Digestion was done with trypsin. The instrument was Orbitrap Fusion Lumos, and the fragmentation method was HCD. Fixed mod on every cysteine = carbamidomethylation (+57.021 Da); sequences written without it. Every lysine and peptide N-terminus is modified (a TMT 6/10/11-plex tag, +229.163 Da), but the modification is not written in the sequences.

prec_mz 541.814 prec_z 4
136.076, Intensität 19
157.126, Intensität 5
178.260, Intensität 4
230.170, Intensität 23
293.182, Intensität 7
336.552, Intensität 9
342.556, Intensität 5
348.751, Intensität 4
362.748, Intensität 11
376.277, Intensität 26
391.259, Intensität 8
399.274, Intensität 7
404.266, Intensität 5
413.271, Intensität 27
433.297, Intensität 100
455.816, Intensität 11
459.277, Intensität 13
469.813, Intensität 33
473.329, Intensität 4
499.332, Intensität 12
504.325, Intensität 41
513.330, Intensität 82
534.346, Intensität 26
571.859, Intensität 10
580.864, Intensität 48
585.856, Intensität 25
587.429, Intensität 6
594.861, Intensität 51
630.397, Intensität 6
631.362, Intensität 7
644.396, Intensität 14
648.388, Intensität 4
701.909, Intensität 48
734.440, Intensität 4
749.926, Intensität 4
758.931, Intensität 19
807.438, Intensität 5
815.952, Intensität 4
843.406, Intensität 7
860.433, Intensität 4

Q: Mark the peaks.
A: {"y1": 376.28, "y2": 433.30, "y3": 534.35, "y4": 648.39, "b1": 587.43, "b2++": 362.75, "b3++": 413.27, "b4++": 469.81, "b5++": 513.33, "b5+++": 342.56, "b6++": 594.86, "b7++": 644.40, "b8++": 701.91, "b9++": 758.93, "b10++": 815.95, "y4-NH3": 631.36, "y6-NH3": 860.43, "b3-H2O++": 404.27, "b5-H2O++": 504.33, "b6-H2O++": 585.86, "b9-H2O++": 749.93, "b10-NH3++": 807.44, "immonium Y": 136.08, "intact tag": 230.17}

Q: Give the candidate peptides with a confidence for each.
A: KHTLSYVDNNTGK, probability 0.99

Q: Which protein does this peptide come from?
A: Succinate dehydrogenase [ubiquinone] flavoprotein subunit, mitochondrial (Sdha, A0A3L7I877), residues 624 to 636 (shared; other genes: 1).

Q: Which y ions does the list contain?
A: y1, y2, y3 and y4.

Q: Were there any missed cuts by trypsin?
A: The chain stayed uncut after K1, which makes 1.